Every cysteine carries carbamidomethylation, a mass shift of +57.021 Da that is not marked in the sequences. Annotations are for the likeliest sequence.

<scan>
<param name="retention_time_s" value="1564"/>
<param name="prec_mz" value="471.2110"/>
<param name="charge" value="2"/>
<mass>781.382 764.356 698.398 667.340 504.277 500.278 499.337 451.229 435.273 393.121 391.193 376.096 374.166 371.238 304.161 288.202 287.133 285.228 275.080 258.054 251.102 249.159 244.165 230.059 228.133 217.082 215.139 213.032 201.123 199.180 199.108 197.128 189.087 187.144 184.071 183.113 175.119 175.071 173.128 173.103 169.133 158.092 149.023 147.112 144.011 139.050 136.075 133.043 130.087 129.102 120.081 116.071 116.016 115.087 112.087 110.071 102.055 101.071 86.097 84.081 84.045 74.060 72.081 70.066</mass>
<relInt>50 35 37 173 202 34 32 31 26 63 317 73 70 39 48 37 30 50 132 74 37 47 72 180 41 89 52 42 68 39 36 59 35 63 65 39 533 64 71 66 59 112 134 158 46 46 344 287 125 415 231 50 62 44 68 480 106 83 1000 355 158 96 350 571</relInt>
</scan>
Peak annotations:
m/z 175.119: y(1)
m/z 304.161: y(2)
m/z 391.193: y(3)
m/z 504.277: y(4)
m/z 667.340: y(5)
m/z 781.382: y(6)
m/z 275.080: b(2)
m/z 158.092: y(1)-NH3
m/z 287.133: y(2)-NH3
m/z 374.166: y(3)-NH3
m/z 764.356: y(6)-NH3
m/z 258.054: b(2)-NH3
m/z 133.043: a(1)
m/z 84.045: E-H2O immonium
m/z 86.097: L/I immonium
m/z 102.055: E immonium
m/z 112.087: R-NH3 immonium
m/z 136.075: Y immonium
ID: CNYLSER
P(correct): 99%
Could also be: none close
PTMs: only the fixed ones | Formula: C38H60N12O14S | Theoretical neutral mass: 940.4073 Da | Precursor error: +0.2 ppm | Bond coverage: 6 of 6 | Order not fixed by the main ion series: none

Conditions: Species sampled: Schistosoma mansoni. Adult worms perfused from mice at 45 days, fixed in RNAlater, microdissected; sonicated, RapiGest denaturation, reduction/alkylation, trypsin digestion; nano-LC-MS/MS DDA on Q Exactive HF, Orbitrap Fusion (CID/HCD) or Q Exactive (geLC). The sample: material: male head; time: adult, 45 days after mouse infection; sex: male. Enzymatic digestion was performed using trypsin.